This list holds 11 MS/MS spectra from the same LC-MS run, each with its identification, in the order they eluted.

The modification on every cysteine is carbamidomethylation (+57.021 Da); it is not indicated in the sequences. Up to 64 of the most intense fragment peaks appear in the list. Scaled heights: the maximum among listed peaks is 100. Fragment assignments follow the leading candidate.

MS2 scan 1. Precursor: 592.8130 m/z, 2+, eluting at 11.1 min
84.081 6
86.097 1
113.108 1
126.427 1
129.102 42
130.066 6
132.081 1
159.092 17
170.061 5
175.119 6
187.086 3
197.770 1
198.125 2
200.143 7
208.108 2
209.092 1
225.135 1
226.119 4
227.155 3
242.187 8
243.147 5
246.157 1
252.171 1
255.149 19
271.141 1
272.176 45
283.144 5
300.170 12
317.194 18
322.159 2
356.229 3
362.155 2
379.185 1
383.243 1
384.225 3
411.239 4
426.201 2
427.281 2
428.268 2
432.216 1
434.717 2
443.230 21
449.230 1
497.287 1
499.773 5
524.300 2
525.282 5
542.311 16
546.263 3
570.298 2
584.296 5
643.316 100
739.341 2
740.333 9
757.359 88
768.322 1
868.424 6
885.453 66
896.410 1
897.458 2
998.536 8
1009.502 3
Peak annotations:
y6 643.316
y7 757.359
y8 885.453
a2 272.176
y8++ 443.230
y3 317.194
Imm-W 159.092
b4 542.311
b2 300.170
y7-NH3 740.333
y9 998.536
internal LK 242.187
y1 175.119
b7 868.424
Imm-K-NH3 84.081
internal KN 243.147
y9++ 499.773
b4-NH3 525.282
parent-NH3++ 584.296
b3-NH3 411.239
y5 546.263
internal LKN 356.229
y7-H2O 739.341
b3 428.268
b4-H2O 524.300
b7++ 434.717
y6++ 322.159
y2 246.157
Imm-L/I 86.097
y4 432.216
y7++ 379.185
Assignment: WLKNPNDAAR - 99%
Modifications: none; Chemical formula: C52H81N17O15; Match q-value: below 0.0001; Order not fixed by the main ion series: none

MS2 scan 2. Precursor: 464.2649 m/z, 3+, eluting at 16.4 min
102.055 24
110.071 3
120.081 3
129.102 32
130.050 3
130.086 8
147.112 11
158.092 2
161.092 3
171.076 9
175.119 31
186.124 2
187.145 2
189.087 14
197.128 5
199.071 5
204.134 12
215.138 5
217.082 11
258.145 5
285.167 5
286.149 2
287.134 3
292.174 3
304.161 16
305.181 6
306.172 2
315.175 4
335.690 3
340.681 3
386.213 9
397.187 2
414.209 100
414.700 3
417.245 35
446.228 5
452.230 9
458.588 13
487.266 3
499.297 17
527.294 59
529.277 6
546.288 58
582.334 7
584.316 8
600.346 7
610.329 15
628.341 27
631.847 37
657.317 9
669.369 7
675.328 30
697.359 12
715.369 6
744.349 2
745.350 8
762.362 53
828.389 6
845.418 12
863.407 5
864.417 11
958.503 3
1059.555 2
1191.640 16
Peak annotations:
y12++ 631.847
y1-H2O 129.102
Imm-E 102.055
y11 1191.640
parent-NH3+++ 458.588
y2 204.134
y1 147.112
y1-NH3 130.086
y3 305.181
b6-H2O++ 335.690
b9++ 487.266
Imm-F 120.081
y2-H2O 186.124
Assignment: KAANRFEGVLTGK - 90%
Modifications: none; Chemical formula: C61H103N19O18; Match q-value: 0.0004; Order not fixed by the main ion series: A3-V9
Likely co-fragmented peptide: RAGELTSEELER, 3+, precursor 463.90. Ions: y1 175.119, b3 285.167, y2 304.161, b4 414.209, y3 417.245, b5 527.294, y4 546.288, b6 628.341, y5 675.328, b7 715.369, y6 762.362, y7 863.407

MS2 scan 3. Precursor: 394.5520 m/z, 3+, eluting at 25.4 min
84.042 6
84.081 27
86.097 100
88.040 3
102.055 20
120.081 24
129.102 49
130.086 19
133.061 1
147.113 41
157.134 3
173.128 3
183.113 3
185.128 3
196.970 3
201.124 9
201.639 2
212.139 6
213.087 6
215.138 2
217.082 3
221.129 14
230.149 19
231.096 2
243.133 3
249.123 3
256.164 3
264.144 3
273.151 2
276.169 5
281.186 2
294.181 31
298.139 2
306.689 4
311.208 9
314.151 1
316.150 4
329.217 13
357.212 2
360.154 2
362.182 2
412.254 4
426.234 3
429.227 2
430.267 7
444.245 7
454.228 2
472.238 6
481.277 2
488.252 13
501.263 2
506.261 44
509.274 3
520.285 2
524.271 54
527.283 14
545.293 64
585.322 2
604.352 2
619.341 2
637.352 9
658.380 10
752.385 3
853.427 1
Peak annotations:
Imm-L/I 86.097
b5 545.293
y4 524.271
y1-H2O 129.102
y4-H2O 506.261
y1 147.113
y2 294.181
Imm-K-NH3 84.081
Imm-F 120.081
Imm-E 102.055
b2 230.149
y1-NH3 130.086
b5-H2O 527.283
internal TF-CO 221.129
b3 329.217
b6 658.380
y5 637.352
b3-H2O 311.208
internal VT 201.124
internal KVTD 444.245
b4 430.267
internal ET-H2O 213.087
b2-H2O 212.139
y2-H2O 276.169
b4-H2O 412.254
internal VTD 316.150
internal TF 249.123
y6 752.385
b9-H2O++ 509.274
internal VT-CO 173.128
internal TD 217.082
b5-H2O++ 264.144
internal VT-H2O 183.113
Imm-D 88.040
internal IE 243.133
internal VTD-H2O 298.139
internal IE-CO 215.138
b5++ 273.151
internal ET 231.096
y5-H2O 619.341
y7 853.427
Assignment: TKVTDIETFK - 99%
Modifications: none; Chemical formula: C53H88N12O18; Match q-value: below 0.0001; Order not fixed by the main ion series: T1-K2, E7-T8

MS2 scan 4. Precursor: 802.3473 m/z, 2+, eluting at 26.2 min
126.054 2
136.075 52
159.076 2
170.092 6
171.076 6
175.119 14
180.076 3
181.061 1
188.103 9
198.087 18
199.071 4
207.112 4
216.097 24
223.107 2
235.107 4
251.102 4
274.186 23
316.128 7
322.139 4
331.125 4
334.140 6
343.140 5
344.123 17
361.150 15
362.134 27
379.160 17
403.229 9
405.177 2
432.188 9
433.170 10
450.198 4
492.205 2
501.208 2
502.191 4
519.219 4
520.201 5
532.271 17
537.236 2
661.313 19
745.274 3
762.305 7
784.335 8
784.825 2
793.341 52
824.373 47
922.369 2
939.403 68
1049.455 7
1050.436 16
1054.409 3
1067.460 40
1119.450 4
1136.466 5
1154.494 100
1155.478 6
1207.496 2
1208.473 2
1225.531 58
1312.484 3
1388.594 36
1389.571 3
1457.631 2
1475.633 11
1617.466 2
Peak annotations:
y9 1154.494
y7 939.403
y10 1225.531
parent-H2O++ 793.341
Imm-Y 136.075
y6 824.373
y8 1067.460
y11 1388.594
b3-NH3 362.134
b2 216.097
y2 274.186
y5 661.313
b2-H2O 198.087
y4 532.271
b3 379.160
y8-NH3 1050.436
b3-H2O 361.150
y1 175.119
y12 1475.633
b4-NH3 433.170
a2 188.103
b4-H2O 432.188
y3 403.229
y8-H2O 1049.455
b7-H2O 762.305
b5-NH3 520.201
b5-H2O 519.219
internal SQD 331.125
internal SYA 322.139
b2-NH3 199.071
internal SY 251.102
internal YA 235.107
internal YA-CO 207.112
b4 450.198
b11-H2O 1312.484
b9-H2O 1054.409
internal AS 159.076
internal SY-CO 223.107
y7-NH3 922.369
Assignment: QSYASQDYEEEVR - 99%
Modifications: none; Chemical formula: C67H98N18O28; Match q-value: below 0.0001; Order not fixed by the main ion series: none

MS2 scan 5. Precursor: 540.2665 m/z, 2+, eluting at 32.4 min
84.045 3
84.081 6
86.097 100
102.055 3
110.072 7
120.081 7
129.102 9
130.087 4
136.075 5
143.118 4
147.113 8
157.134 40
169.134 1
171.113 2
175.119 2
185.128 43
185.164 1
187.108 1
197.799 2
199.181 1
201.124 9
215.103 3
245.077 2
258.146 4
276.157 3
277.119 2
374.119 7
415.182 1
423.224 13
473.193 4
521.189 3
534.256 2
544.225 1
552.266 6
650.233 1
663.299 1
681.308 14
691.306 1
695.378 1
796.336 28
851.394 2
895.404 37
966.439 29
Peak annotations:
Imm-L/I 86.097
b2 185.128
a2 157.134
y7 895.404
y8 966.439
y6 796.336
y5 681.308
y3 423.224
y1-H2O 129.102
y1 147.113
internal DEE 374.119
Imm-F 120.081
Imm-K-NH3 84.081
y4 552.266
y1-NH3 130.087
y2-H2O 258.146
internal AV-CO 143.118
internal DEEF 521.189
internal VD 215.103
y2 276.157
Imm-E-H2O 84.045
Imm-E 102.055
internal EF 277.119
internal DE 245.077
internal AV 171.113
y4-H2O 534.256
y5-H2O 663.299
internal VD-CO 187.108
internal AVDE 415.182
Assignment: IAVDEEFEK - 99%
Modifications: none; Chemical formula: C48H74N10O18; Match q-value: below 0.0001; Order not fixed by the main ion series: none

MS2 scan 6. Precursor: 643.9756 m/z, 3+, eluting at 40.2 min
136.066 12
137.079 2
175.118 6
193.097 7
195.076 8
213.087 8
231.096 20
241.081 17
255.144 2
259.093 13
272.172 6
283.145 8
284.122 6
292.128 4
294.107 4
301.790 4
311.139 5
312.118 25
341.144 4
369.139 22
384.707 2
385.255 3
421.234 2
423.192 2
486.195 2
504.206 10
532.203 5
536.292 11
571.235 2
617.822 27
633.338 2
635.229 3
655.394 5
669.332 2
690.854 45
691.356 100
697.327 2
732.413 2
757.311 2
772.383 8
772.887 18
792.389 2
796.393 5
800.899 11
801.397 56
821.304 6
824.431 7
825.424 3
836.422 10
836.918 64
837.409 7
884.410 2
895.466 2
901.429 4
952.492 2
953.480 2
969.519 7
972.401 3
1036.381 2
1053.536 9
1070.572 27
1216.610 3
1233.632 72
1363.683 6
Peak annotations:
y10 1233.632
y11++ 690.854
y9 1070.572
b3-H2O 312.118
b4-H2O 369.139
a2 231.096
b2-H2O 241.081
b2 259.093
y13++ 800.899
y14++ 836.422
y9-NH3 1053.536
internal YF-CO 283.145
y12++ 772.383
y8 969.519
y7-NH3 824.431
y11-NH3 1363.683
y2 272.172
y1 175.118
b5-H2O 532.203
y5 655.394
internal YF 311.139
internal AGY 292.128
y10-NH3 1216.610
y3 385.255
y8-NH3 952.492
y7++ 421.234
y13-NH3++ 792.389
y2-NH3 255.144
Assignment: EEAGYFYTQGENRLPR - 99%
Modifications: none; Chemical formula: C85H124N24O28; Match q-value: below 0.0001; Order not fixed by the main ion series: G10-E11, N12-R13

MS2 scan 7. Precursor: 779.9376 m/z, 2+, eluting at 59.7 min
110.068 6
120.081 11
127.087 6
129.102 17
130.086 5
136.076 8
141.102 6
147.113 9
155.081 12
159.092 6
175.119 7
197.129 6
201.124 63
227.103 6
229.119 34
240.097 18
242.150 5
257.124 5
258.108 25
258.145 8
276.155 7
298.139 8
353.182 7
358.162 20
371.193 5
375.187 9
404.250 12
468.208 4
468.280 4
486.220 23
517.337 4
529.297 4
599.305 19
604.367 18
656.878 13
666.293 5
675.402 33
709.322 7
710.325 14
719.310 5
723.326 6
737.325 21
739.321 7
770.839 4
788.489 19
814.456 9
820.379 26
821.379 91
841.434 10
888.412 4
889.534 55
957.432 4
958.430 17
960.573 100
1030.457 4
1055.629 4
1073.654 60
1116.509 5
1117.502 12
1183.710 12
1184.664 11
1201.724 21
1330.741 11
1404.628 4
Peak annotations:
y9 960.573
a2 201.124
y10 1073.654
y8 889.534
b2 229.119
y6 675.402
internal EQ 258.108
b4 486.220
y11 1201.724
b3 358.162
y7 788.489
b5 599.305
internal EQ-H2O 240.097
y5 604.367
y1-H2O 129.102
y12-H2O++ 656.878
y3 404.250
y11-H2O 1183.710
y12 1330.741
y1 147.113
y2-H2O 258.145
y2 276.155
internal IEQ-H2O 353.182
y1-NH3 130.086
internal QL 242.150
internal IEQ 371.193
y4 517.337
b4-H2O 468.208
Assignment: DIEQLATIASLKEK - 99%
Modifications: none; Chemical formula: C68H119N17O24; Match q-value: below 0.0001; Order not fixed by the main ion series: D1-I2

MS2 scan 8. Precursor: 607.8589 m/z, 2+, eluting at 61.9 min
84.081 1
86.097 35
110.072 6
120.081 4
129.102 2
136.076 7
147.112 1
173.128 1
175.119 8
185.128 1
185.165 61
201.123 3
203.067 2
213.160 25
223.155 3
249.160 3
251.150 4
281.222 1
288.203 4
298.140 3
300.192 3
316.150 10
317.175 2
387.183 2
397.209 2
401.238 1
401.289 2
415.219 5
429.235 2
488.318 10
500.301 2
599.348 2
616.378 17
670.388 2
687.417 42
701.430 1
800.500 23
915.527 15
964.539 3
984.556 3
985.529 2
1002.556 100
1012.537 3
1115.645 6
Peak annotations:
y9 1002.556
a2 185.165
y6 687.417
Imm-L/I 86.097
b2 213.160
y7 800.500
y5 616.378
y8 915.527
y4 488.318
internal LSD 316.150
y1 175.119
y10 1115.645
b4 415.219
y2 288.203
y9-H2O 984.556
internal LS 201.123
b3 300.192
internal LSD-H2O 298.140
b4-H2O 397.209
y6-NH3 670.388
y3 401.289
y9-NH3 985.529
internal LSDL 429.235
internal SD 203.067
internal LA 185.128
internal LS-CO 173.128
Assignment: VLSDLAQSIIR - 99%
Modifications: none; Chemical formula: C53H95N15O17; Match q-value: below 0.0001; Order not fixed by the main ion series: none

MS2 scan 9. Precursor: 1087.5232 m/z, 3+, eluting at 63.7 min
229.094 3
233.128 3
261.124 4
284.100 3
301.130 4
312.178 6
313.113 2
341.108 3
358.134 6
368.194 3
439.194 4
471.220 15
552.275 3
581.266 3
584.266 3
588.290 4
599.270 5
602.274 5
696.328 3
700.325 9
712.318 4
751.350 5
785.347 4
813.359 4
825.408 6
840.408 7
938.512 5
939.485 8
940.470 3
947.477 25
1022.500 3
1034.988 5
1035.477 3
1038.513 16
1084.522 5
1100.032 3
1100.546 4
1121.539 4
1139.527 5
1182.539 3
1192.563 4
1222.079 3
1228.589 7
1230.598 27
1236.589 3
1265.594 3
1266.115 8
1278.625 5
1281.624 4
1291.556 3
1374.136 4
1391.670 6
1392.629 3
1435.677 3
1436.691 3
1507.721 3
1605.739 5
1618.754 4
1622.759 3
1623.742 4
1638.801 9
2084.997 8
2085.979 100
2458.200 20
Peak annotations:
y17 2085.979
y7 947.477
y10 1228.589
y11 1391.670
y2 312.178
y8 1084.522
y17-NH3++ 1034.988
y5 751.350
y4 588.290
y13 1618.754
b7-NH3 785.347
y21++ 1265.594
y18++ 1100.032
y11++ 696.328
Assignment: TLWNSEAPYIPQNQNLYGSHPVYFEHR - 90%
Modifications: none; Chemical formula: C150H210N40O43; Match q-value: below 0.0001; Order not fixed by the main ion series: T1-E6, A7-Y9, P11-Q14, N15-L16, G18-S19, P21-V22, F24-E25, H26-R27

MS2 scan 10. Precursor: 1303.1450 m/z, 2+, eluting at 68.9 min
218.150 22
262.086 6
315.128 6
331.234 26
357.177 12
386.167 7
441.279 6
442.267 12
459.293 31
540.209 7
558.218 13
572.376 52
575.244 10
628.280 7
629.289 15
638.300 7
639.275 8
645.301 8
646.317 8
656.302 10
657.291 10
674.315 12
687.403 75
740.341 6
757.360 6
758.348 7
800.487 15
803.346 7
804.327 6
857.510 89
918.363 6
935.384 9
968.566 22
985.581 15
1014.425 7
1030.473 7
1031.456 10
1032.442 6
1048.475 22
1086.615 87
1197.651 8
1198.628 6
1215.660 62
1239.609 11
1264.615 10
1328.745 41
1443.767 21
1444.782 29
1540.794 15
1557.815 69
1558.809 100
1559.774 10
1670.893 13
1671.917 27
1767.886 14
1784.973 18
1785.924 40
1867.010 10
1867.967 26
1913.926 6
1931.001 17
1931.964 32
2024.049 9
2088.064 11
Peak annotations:
y14 M+1 1558.809
y8 857.510
y10 1086.615
y6 687.403
y14 1557.815
y11 1215.660
y5 572.376
y12 1328.745
y17 1931.964
y4 459.293
y13 M+1 1444.782
y17-CH4SO 1867.967
y3 331.234
y2 218.150
b11 1048.475
y13 1443.767
y14-NH3 1540.794
y7 800.487
y15 1670.893
b7-NH3 558.218
b8 674.315
y4-NH3 442.267
internal DLQ 357.177
y19 2088.064
b8-H2O 656.302
b7 575.244
b11-NH3 1031.456
b10 935.384
y11-H2O 1197.651
a8 646.317
b5-H2O 386.167
b10-NH3 918.363
y11-NH3 1198.628
b4-H2O 315.128
internal M[+15.9949]N 262.086
y4-H2O 441.279
b9-NH3 804.327
Assignment: ASSSANGVM[+15.9949]NINDLETQGIDLQIAK - 99%
Modifications: oxidation on M9; Chemical formula: C107H181N31O42S; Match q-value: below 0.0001; Order not fixed by the main ion series: A1-N6, M9-N10, T16-Q17, A24-K25

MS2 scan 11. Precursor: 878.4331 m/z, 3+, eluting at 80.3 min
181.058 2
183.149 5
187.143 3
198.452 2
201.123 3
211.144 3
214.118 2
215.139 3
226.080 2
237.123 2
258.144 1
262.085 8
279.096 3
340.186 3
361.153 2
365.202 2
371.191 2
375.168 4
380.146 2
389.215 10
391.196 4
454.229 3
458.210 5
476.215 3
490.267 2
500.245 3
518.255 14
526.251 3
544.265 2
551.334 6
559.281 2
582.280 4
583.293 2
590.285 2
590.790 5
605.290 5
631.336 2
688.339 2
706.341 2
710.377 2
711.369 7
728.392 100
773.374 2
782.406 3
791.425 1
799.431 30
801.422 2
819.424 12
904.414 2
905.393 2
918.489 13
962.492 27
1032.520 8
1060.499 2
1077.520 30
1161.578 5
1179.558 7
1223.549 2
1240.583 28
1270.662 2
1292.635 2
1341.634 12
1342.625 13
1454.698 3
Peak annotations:
y6 728.392
y7 799.431
y9 1077.520
y10 1240.583
y8 962.492
y4 518.255
b8 918.489
y11 1341.634
b7 819.424
y3 389.215
b9 1032.520
internal NM[+15.9949] 262.085
b10 1179.558
y6-NH3 711.369
b5 605.290
internal PI-CO 183.149
b10-H2O 1161.578
b3 391.196
internal NM[+15.9949]L 375.168
internal PI 211.144
internal TL 215.139
internal NM[+15.9949]LT 476.215
internal PIE 340.186
internal TL-CO 187.143
y12 1454.698
internal YD 279.096
y4-H2O 500.245
y7-NH3 782.406
internal PIEN 454.229
b10++ 590.285
internal VNM[+15.9949] 361.153
b4-NH3++ 237.123
y5 631.336
b7-H2O 801.422
b6-H2O 688.339
b11 1292.635
y6-H2O 710.377
internal TYD 380.146
internal VN 214.118
b6 706.341
y10-NH3 1223.549
b4 490.267
y9-NH3 1060.499
a7 791.425
y2-NH3 258.144
Assignment: FKDVDTLVNM[+15.9949]LTYDYAPIENQK - 99%
Modifications: oxidation on M10; Chemical formula: C118H181N27O39S; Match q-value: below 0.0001; Order not fixed by the main ion series: F1-D3, N20-K22

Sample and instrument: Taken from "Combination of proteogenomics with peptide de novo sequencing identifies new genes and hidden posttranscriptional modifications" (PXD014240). Organism of origin: Sordaria macrospora. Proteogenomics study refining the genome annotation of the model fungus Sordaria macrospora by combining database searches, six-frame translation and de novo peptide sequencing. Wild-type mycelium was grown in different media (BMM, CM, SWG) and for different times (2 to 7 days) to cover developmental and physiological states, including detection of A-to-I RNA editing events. Conditions of this sample: strain: R19027 (wild type); genotype: wild type; genome: PRJNA391581; material: mycelium; time: 7 days; medium: BMM liquid medium; method: trypsin digestion, pH 8. The sample was digested using trypsin.